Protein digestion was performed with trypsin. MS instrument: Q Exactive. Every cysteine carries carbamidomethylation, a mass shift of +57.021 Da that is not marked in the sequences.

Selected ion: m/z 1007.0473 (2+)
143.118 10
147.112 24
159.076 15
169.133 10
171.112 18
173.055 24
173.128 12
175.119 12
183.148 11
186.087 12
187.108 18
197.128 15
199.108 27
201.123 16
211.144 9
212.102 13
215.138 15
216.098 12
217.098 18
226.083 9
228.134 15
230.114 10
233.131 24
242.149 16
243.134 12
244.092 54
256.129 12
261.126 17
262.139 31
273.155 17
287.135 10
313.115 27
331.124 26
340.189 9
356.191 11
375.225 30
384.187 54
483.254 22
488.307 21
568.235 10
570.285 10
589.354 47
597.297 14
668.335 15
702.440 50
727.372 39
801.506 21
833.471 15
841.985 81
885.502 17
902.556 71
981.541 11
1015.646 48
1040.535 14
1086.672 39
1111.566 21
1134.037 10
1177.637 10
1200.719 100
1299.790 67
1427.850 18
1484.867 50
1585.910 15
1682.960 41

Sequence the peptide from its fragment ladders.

The uncharged mass of the precursor at m/z 1007.0473 (2+) is 2012.080 Da.

The y ions, taken from the C-terminus, build up from water plus a proton (19.018):
y1 147.112: +128.094 = K
y2 262.139: +115.027 = D
y3 375.225: +113.086 = L/I
y4 488.307: +113.082 = L/I
y5 589.354: +101.047 = T
y6 702.440: +113.086 = L/I
y7 801.506: +99.066 = V
y8 902.556: +101.050 = T
y9 1015.646: +113.090 = L/I
y10 1086.672: +71.026 = A
y11 1200.719: +114.047 = N
y12 1299.790: +99.071 = V
y13 1427.850: +128.060 = Q
y14 1484.867: +57.017 = G
y15 1585.910: +101.043 = T
y16 1682.960: +97.050 = P
MH+ minus the last y ion: 330.13 = a gap, left open

b-ion series, N-terminus onward, starting at 1.007 (a proton):
b2 173.055: +172.048 = perhaps D + G (order unknown)
b3 244.092: +71.037 = A
b4 331.124: +87.032 = S

Combined: [172.048 Da]ASPTGQVNALTVLTLLDK. These steps give only the mass of each gap. Mass does not tell L from I, so L stands for either.

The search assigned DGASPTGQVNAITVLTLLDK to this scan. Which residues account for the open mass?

Gap 172.048 -> DG (172.048)
Calculated mass 2012.079 Da; observed 2012.080 Da.

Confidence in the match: high
What each peak is: 147.112 y(1)+ | 159.076 internal AS | 171.112 internal PT-CO | 173.055 b(2)+ | 173.128 internal TV-CO | 186.087 internal GQ | 197.128 internal IT-H2O | 199.108 internal PT | 201.123 internal TV | 215.138 internal IT | 216.098 a(3)+ | 226.083 b(3)-H2O+ | 228.134 internal QV | 244.092 b(3)+ | 256.129 internal ASP | 262.139 y(2)+ | 287.135 internal TGQ | 313.115 b(4)-H2O+ | 331.124 b(4)+ | 375.225 y(3)+ | 384.187 internal PTGQ | 483.254 internal PTGQV | 488.307 y(4)+ | 568.235 b(7)-H2O+ | 589.354 y(5)+ | 597.297 internal PTGQVN | 702.440 y(6)+ | 801.506 y(7)+ | 833.471 y(16)-NH3++ | 841.985 y(16)++ | 885.502 y(17)++ | 902.556 y(8)+ | 1015.646 y(9)+ | 1086.672 y(10)+ | 1200.719 y(11)+ | 1299.790 y(12)+ | 1427.850 y(13)+ | 1484.867 y(14)+ | 1585.910 y(15)+ | 1682.960 y(16)+